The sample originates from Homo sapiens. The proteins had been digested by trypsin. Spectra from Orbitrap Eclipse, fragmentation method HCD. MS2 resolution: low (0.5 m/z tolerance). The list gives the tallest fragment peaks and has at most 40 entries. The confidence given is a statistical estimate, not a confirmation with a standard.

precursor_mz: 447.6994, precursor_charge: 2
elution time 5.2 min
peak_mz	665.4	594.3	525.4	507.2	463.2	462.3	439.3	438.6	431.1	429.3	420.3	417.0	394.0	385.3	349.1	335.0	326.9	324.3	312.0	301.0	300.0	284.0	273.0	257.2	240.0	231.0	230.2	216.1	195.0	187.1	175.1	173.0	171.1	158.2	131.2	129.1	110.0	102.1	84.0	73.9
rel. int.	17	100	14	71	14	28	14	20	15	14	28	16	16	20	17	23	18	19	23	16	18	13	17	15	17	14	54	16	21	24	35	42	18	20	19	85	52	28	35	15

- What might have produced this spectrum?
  {"DGGASSTGSR": "99%"}

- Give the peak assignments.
  y(6) at 594.3 | y(5) at 507.2 | b(3) at 230.2 | b(2) at 173.0 | y(1) at 175.1 | y(4) at 420.3 | y(1)-NH3 at 158.2 | prec-H2O++ at 438.6 | a(4) at 273.0 | y(7) at 665.4

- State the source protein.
  Multiple inositol polyphosphate phosphatase 1 (MINPP1, Q9UNW1), residues 116 to 125.

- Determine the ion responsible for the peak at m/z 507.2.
  The ion at m/z 507.2 is y(5), corresponding to the last 5 residues (STGSR), charge 1+.

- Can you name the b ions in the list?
  b2 and b3.

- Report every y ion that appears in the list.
  y1, y4, y5, y6 and y7.